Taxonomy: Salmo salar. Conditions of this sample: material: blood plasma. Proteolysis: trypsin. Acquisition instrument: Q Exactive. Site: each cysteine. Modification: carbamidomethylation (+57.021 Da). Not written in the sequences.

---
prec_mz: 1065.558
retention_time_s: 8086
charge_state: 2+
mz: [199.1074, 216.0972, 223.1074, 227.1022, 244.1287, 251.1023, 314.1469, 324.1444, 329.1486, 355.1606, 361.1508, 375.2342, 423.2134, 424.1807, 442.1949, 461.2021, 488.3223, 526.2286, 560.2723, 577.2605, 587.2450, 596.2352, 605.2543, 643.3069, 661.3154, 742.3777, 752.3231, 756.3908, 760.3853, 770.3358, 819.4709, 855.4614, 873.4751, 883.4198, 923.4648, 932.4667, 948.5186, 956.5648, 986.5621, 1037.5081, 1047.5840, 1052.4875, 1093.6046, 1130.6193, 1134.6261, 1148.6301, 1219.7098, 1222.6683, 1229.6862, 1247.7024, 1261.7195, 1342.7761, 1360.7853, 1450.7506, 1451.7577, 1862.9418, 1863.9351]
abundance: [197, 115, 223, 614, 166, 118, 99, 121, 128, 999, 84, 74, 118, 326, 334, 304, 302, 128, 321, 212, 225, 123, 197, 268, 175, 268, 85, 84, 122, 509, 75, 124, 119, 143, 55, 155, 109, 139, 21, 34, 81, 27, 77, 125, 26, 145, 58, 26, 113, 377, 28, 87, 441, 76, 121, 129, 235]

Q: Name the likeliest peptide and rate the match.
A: KFVLPSFEVTVIPEQSYF, secure, 99%

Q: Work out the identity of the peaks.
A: 355.16 internal PEQ; 770.34 y6; 1360.79 b12; 1247.70 b11; 442.19 internal PEQS; 560.27 internal PSFEV; 461.20 internal PSFE; 488.32 b4; 605.25 internal PEQSY; 661.32 internal PSFEVT; 1148.63 b10; 883.42 y7; 526.23 y4-18; 329.15 y2; 1130.62 b10-18; 1229.69 b11-18; 948.52 b8; 1342.78 b12-18; 752.32 y6-18; 1047.58 b9; 819.47 b7; 375.23 b3; 1219.71 a11